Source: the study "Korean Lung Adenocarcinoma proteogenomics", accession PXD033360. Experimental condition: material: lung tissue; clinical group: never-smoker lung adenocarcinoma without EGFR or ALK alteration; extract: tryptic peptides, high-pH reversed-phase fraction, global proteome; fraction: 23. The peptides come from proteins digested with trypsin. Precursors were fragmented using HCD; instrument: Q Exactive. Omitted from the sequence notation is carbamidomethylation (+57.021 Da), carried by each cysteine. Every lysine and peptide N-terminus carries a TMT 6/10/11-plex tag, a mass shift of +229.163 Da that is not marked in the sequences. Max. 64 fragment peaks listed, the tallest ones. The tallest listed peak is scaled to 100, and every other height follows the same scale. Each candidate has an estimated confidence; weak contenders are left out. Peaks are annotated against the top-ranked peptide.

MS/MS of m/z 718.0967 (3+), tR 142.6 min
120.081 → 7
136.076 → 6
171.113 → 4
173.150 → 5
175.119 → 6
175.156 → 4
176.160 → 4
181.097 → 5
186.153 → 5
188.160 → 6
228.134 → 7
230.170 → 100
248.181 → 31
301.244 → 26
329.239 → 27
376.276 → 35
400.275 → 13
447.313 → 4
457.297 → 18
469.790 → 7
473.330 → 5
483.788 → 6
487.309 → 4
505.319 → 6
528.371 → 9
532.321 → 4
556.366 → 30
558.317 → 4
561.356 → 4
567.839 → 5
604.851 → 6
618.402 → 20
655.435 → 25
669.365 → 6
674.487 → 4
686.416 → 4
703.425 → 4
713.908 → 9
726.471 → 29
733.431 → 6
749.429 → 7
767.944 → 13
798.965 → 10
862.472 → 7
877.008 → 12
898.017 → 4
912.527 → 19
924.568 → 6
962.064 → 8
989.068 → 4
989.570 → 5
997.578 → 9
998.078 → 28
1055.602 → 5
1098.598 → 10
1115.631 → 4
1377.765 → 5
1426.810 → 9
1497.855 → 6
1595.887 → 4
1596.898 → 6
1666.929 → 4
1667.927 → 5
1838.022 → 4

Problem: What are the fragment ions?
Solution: y1 +K = 376.276, y2 +E = 505.319, y3 +L = 618.402, y4 +D = 733.431, y5 +E = 862.472, y7 +PR = 1115.631, y7²⁺ = 558.317, y10 +PTL = 1426.810, y10²⁺ = 713.908, y11 +A = 1497.855, y11²⁺ = 749.429, y12²⁺ +V = 798.965, y14²⁺ +GV = 877.008, y15²⁺ +A = 912.527, b1 +V = 329.239, b2 +A = 400.275, b3 +G = 457.297, b4 +V = 556.366, b5 +V = 655.435, b6 +A = 726.471, b8 +PT = 924.568, b13²⁺ = 767.944, y2-H2O = 487.309, y7-NH3 = 1098.598, a1 = 301.244, a4 = 528.371, int VA = 171.113, int AGV = 228.134, tag ion = 230.170

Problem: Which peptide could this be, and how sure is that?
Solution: VAGVVAPTLPREDLEK
Confidence: 0.99